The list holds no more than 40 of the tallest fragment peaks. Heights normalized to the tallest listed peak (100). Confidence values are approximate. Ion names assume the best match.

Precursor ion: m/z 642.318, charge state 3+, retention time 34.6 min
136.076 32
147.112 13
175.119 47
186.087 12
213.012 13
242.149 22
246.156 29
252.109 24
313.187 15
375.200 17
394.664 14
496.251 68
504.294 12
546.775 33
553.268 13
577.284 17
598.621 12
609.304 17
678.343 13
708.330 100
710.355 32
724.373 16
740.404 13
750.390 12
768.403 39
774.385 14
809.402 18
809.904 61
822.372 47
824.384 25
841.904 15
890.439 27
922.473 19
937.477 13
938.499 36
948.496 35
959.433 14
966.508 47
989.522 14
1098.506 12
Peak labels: 175.119 [y1 +R] | 496.251 [y4 +GTY] | 708.330 [y6 +PD] | 822.372 [y7 +N] | 959.433 [y8 +H] | 504.294 [b4] | 768.403 [b6 +YT] | 966.508 [b8 +PT] | 609.304 [b10 2+ +HN] | 750.390 [b6-H2O] | 948.496 [b8-H2O] | 740.404 [a6] | 252.109 [internal HN] | 136.076 [Y immonium]
Proposed peptides:
  SRFIYTPTHNPDGTYR [90%]
Formula: C86H125N25O26; Matched intensity: 49%; Backbone bonds with an ion: 7 of 15; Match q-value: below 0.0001; Protein: Uncharacterized protein (DPMN_101636, A0A9D4RA92); Residues the ladder does not order: S1-I4, Y5-T6, P7-T8, P11-D12, G13-Y15

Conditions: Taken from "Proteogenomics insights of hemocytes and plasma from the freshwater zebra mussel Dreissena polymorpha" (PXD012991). organism=Dreissena polymorpha. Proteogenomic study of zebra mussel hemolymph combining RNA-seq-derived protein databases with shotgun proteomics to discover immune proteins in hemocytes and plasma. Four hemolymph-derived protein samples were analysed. Cleaved with trypsin. Acquisition instrument: Q Exactive.